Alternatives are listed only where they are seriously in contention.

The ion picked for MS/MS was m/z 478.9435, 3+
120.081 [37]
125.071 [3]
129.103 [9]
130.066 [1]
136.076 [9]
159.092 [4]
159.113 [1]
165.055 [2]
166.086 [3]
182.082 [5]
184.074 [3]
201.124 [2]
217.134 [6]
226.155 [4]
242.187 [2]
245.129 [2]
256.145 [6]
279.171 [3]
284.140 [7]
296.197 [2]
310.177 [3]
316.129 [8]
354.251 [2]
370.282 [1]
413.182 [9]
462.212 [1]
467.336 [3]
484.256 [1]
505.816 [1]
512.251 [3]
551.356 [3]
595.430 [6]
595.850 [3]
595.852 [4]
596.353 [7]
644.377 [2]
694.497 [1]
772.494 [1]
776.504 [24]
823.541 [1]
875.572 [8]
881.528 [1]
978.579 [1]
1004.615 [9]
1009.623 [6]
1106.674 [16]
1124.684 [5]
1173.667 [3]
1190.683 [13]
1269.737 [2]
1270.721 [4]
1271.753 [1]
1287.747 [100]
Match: FPWEVPKKLKY
Probability: 99%
Chemical formula: C73H107N15O15 | Error: +1.1 ppm | Cleavages seen: 8 of 10 | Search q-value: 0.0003 | Species: Homo sapiens | Neutral mass: 1433.809 Da | Order not fixed by the main ion series: P6-K7, K8-L9
Annotated peaks: y1 = 182.08; y2 = 310.18; y4 = 551.36; y6 = 776.50; y7 = 875.57; y8 = 1004.62; y9++ = 595.85; y10 = 1287.75; y10++ = 644.38; b2 = 245.13; y9-NH3 = 1173.67; y10-H2O = 1269.74; y10-NH3 = 1270.72; a2 = 217.13; int. PK = 226.16; int. KL = 242.19; int. PW-CO = 256.15; int. PW = 284.14; int. WE = 316.13; int. PKK = 354.25; int. KKL = 370.28; int. PWE = 413.18; int. PKKL = 467.34; int. PWEV = 512.25; int. PKKLK = 595.43; immonium F = 120.08; immonium Y = 136.08; immonium W = 159.09

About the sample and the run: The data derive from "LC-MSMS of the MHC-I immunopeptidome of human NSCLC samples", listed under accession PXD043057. Origin (species): Homo sapiens. The sample: material: lung tumor tissue; clinical group: non-small cell lung carcinoma; extract: MHC class I immunoprecipitation (W6/32), eluted peptides. Was there a digestion step? No, the peptides were measured without protease treatment. Analysis was carried out on orbitrap.